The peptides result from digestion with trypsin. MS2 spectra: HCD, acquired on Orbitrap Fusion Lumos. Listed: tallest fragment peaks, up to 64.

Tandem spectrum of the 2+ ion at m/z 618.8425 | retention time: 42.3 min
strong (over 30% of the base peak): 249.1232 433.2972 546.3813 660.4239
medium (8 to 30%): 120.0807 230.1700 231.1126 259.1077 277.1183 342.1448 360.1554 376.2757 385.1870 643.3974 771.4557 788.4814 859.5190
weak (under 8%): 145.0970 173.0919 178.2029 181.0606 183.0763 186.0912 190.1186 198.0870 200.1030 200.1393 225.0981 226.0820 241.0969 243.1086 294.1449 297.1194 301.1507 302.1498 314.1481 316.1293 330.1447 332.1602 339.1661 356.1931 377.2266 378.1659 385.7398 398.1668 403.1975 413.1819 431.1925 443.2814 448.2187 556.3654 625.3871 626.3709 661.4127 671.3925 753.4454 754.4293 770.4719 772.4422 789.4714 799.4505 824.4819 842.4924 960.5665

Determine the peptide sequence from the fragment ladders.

The neutral mass calculated from the precursor m/z 618.8425 and charge 2+ is 1235.670 Da.

Beginning at water plus a proton (19.018), read the y ions from the C-terminus:
y1 376.2757: +357.2579 = K(+229.16)
y2 433.2972: +57.0215 = G
y3 546.3813: +113.0841 = L/I
y4 660.4239: +114.0426 = N
y5 788.4814: +128.0575 = Q
y6 859.5190: +71.0376 = A
y7 960.5665: +101.0475 = T
Remainder from the last y ion to MH+: 276.11 = possibly E + F (order not shown)

b series (read from the N-terminus; start 1.007, a proton):
b2 277.1183: +276.1110 = possibly E + F (order not shown)
b3 378.1659: +101.0476 = T

Reading, N- to C-terminus: [276.1110 Da]TAQNLGK[+229.1629] (unresolved stretches are given as masses). Read L as L or I.

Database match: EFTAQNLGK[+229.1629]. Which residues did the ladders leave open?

Gap 276.1110 -> EF (276.111)
Peptide mass: 1235.671 Da (calculated).

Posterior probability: 0.99
Fragment ions:
y2: 433.2972
y4: 660.4239
y3: 546.3813
a2: 249.1232
y5-NH3: 771.4557
b3-H2O: 360.1554
y5: 788.4814
y1: 376.2757
whole tag: 230.1700
b2-H2O: 259.1077
y6: 859.5190
b2: 277.1183
y4-NH3: 643.3974
immonium F: 120.0807
internal-TA: 173.0919
b4-H2O: 431.1925
internal-TA-CO: 145.0970
y7: 960.5665
internal-AQ: 200.1030
internal-QN: 243.1086
internal-AQN: 314.1481
b3: 378.1659
internal-TAQ: 301.1507
y6-NH3: 842.4924
internal-QNL: 356.1931
internal-FTAQ: 448.2187